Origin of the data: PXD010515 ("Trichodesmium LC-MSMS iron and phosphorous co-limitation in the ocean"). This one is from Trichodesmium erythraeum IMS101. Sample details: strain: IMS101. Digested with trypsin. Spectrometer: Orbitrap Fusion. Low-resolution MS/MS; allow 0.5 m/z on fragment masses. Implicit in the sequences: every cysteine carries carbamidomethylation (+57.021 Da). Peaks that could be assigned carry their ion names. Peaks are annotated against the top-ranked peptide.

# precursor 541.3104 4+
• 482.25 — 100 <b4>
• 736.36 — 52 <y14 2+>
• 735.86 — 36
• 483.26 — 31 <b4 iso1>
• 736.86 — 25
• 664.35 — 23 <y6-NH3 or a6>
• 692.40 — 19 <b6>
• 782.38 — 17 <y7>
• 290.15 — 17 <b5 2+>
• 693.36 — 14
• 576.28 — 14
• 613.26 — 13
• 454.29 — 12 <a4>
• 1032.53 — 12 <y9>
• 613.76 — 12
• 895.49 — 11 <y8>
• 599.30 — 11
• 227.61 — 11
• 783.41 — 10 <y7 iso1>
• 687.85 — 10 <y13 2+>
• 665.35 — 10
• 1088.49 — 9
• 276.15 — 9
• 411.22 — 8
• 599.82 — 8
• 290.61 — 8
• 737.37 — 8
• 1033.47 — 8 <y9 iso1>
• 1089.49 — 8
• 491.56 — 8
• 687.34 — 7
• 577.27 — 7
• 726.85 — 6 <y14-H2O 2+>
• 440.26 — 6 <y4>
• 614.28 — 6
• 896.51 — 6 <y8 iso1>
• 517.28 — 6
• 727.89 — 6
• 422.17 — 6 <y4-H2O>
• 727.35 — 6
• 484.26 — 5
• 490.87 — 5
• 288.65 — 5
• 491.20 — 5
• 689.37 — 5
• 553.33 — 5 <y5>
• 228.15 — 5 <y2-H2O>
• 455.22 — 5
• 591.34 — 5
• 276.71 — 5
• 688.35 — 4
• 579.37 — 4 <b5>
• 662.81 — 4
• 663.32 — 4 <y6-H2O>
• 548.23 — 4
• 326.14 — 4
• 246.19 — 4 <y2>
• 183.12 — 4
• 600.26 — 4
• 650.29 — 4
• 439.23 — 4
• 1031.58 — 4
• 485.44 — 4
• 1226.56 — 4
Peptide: DRPIPIPGNGLHITQLGHVK
Match probability: 0.99
Modified residues: none; Chemical formula: C97H160N30O26; Calculated mass: 2161.2120 Da; Precursor error: +0.2 ppm; Intensity explained: 53%; Bonds covered: 10 of 19; Measured neutral mass: 2161.212 Da